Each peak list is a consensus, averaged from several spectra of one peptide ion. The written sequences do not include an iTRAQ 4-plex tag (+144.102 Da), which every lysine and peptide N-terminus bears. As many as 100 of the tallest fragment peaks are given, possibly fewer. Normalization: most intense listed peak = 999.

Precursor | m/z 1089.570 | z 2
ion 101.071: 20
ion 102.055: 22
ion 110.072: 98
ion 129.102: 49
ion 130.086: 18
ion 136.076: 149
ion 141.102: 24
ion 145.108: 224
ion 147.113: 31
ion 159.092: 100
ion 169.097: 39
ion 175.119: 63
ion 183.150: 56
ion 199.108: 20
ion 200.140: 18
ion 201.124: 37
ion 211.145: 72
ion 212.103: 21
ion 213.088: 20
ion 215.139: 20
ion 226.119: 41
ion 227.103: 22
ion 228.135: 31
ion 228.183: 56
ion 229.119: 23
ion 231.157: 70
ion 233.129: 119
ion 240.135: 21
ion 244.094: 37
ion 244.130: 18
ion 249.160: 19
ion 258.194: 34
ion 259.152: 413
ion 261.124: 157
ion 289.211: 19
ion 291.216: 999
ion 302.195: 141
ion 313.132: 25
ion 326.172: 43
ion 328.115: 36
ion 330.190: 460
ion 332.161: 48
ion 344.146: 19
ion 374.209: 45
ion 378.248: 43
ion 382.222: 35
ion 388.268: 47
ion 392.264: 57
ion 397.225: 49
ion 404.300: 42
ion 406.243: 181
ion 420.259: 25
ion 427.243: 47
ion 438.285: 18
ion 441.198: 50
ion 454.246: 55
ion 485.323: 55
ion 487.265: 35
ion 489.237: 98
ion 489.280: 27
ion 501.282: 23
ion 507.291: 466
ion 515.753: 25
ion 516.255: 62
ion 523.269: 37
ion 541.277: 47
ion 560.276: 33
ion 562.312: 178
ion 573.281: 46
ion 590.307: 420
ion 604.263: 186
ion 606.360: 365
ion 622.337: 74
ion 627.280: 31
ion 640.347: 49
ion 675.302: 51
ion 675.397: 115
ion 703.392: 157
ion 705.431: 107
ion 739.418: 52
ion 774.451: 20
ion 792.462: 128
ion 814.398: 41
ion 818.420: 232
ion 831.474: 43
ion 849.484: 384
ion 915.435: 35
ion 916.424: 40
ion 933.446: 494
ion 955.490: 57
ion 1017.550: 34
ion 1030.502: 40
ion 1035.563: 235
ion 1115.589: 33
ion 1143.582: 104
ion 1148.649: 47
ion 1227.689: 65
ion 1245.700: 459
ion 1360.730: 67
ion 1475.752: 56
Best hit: NAPYIDDPLWGSVVTDK
Conf.: 99%
Monoisotopic mass: 2177.1248 Da | Backbone bonds with an ion: 16 of 16 | Order not shown by the fragments: none
Assigned peaks: 291.216 -> y1+, 933.446 -> b7+, 507.291 -> y3+, 330.190 -> b2+, 1245.700 -> y10+, 590.307 -> b4+, 259.152 -> b1+, 849.484 -> y7+, 606.360 -> y4+, 1035.563 -> y8+, 818.420 -> b6+, 145.108 -> whole tag, 604.263 -> int(PYIDD), 406.243 -> y2+, 562.312 -> a4+, 261.124 -> int(PY), 703.392 -> b5+, 136.076 -> Y immonium, 302.195 -> a2+, 792.462 -> y6+, 233.129 -> int(PY-CO), 675.397 -> a5+, 705.431 -> y5+, 1143.582 -> b9+, 159.092 -> W immonium, 489.237 -> int(PYID), 211.145 -> int(PL), 231.157 -> a1+, 1360.730 -> y11+, 1227.689 -> y10-H2O+, 183.150 -> int(PL-CO), 1475.752 -> y12+, 454.246 -> int(PLWG), 441.198 -> int(IDDP), 397.225 -> int(PLW), 640.347 -> int(PLWGSV), 332.161 -> int(APY), 427.243 -> b3+, 1148.649 -> y9+, 541.277 -> int(PLWGS), 573.281 -> b4-NH3+, 374.209 -> int(PYI), 326.172 -> int(DPL), 831.474 -> y7-H2O+, 226.119 -> int(GSV-H2O), 916.424 -> b7-NH3+, 1030.502 -> b8+, 169.097 -> int(AP), 201.124 -> int(VT), 328.115 -> int(DDP), 915.435 -> b7-H2O+, 1017.550 -> y8-H2O+, 1115.589 -> a9+, 489.280 -> y3-H2O+, 141.102 -> int(AP-CO), 229.119 -> int(ID), 213.088 -> int(DP), 774.451 -> y6-H2O+, 344.146 -> int(IDD), 244.130 -> int(GSV)

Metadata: Taxon: Plasmodium falciparum. MS2 fragmentation method: HCD.